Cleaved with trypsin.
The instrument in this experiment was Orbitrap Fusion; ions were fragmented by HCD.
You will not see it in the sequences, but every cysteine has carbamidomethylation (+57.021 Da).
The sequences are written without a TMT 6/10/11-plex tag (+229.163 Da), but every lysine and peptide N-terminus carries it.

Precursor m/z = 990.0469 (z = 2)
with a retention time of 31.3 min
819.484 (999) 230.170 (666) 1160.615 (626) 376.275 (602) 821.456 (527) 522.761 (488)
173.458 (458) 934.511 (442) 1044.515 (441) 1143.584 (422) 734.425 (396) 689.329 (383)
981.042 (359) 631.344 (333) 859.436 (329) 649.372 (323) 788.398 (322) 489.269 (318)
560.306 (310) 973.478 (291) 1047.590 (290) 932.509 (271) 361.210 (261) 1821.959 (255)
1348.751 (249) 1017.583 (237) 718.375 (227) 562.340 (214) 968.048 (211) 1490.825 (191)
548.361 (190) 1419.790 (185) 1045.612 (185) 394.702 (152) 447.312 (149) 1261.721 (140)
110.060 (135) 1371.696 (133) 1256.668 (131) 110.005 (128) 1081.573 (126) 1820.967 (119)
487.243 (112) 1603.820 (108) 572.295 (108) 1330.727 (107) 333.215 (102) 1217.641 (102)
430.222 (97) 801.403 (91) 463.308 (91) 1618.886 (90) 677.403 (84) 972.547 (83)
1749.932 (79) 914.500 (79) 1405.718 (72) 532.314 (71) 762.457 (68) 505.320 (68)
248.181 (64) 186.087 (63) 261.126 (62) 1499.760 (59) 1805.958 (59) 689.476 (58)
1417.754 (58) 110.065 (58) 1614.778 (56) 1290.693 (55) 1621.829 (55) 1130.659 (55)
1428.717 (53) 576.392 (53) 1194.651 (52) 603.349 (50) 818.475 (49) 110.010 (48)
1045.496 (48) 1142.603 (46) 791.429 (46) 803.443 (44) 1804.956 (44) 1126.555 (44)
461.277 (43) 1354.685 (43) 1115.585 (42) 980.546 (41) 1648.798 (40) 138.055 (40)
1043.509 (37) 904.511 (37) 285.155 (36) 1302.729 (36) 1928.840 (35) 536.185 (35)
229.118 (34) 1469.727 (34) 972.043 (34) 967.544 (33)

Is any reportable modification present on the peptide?
No.

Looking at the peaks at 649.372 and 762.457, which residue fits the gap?
A gap of 113.085 fits leucine or isoleucine (L/I), residue mass 113.084.

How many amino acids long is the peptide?
Residues: 15.

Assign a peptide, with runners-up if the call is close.
MQAASTLIDGLSGEK (prob. 0.99)

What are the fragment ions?
376.275 (y1), 505.320 (y2), 562.340 (y3), 649.372 (y4), 762.457 (y5), 819.484 (y6), 934.511 (y7), 1047.590 (y8), 1261.721 (y10), 1348.751 (y11), 1419.790 (y12), 1490.825 (y13), 1618.886 (y14), 361.210 (b1), 489.269 (b2), 560.306 (b3), 631.344 (b4), 718.375 (b5), 932.509 (b7), 1160.615 (b9), 1217.641 (b10), 1330.727 (b11), 1417.754 (b12), 1603.820 (b14), 914.500 (b7-H2O), 1142.603 (b9-H2O), 1143.584 (b9-NH3), 333.215 (a1), 461.277 (a2), 532.314 (a3), 603.349 (a4), 904.511 (a7), 1302.729 (a11), 981.042 (parent-H2O++), 229.118 (int ID), 230.170 (intact tag)

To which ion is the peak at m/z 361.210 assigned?
The identity of the m/z 361.210 peak is b1: the first residue (M), charge 1+.

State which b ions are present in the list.
b1, b2, b3, b4, b5, b7, b9, b10, b11, b12 and b14.

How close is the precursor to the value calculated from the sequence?
Since the calculated m/z is 990.0478, the error works out to -0.9 ppm.

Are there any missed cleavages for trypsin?
No missed sites.